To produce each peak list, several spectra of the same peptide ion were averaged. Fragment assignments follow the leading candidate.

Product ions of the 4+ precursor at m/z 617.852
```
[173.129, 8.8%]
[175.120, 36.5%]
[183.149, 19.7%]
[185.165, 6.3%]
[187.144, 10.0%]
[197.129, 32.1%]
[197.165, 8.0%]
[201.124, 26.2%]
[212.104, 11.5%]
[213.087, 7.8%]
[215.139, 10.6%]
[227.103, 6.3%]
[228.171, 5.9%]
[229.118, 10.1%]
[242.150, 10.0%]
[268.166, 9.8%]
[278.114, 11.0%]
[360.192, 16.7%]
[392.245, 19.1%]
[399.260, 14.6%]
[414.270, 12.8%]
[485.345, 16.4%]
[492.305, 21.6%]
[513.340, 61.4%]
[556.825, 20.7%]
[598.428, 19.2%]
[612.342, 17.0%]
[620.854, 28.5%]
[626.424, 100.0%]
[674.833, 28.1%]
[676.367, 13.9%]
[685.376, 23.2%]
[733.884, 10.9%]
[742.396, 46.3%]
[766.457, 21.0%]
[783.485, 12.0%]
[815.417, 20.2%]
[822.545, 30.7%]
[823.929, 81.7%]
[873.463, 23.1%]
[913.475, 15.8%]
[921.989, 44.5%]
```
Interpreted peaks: 175.120 y1 | 783.485 y6 | 392.245 y6(2+) | 492.305 y8(2+) | 556.825 y9(2+) | 620.854 y10(2+) | 685.376 y11(2+) | 742.396 y12(2+) | 823.929 y13(2+) | 873.463 y14(2+) | 921.989 y15(2+) | 228.171 b2 | 414.270 b4 | 513.340 b5 | 626.424 b6 | 822.545 b8 | 766.457 y6-NH3 | 612.342 y10-NH3(2+) | 676.367 y11-H2O(2+) | 733.884 y12-NH3(2+) | 815.417 y13-NH3(2+) | 913.475 y15-NH3(2+) | 485.345 a5 | 598.428 a6 | 173.129 int. SL-CO | 197.129 int. PV | 201.124 int. SL | 227.103 int. PE | 278.114 int. YN | 360.192 int. PVY | 399.260 int. SVVI
Top candidate: KVSVVIPVYNEQESLPELIRR [confident, 99%]
Explained intensity: 86%
Bonds covered: 13 of 20

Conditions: The specimen is from Escherichia coli. Fragmentation technique: HCD.